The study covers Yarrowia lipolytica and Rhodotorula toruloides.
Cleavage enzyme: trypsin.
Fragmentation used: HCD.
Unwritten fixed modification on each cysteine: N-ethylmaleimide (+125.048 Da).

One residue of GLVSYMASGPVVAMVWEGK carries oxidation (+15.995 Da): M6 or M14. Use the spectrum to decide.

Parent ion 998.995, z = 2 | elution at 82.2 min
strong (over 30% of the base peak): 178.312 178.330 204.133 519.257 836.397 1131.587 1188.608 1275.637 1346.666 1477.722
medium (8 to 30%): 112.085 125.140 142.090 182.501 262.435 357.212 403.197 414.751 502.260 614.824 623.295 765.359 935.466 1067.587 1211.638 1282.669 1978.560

The site is M14, that is, GLVSYMASGPVVAM[+15.9949]VWEGK. It is M14, and not M6, that fits y10 at 1131.587, y11 at 1188.608 and y12 at 1275.637.

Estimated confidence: 0.99
Explained peaks: 1275.637 is y12; 1188.608 is y11; 1131.587 is y10; 1346.666 is y13; 1477.722 is y14; 836.397 is y7; 519.257 is y4; 204.133 is y2; 935.466 is y8; 1211.638 is y12-CH4SO; 1067.587 is y10-CH4SO; 765.359 is y6; 502.260 is b5-H2O; 357.212 is b4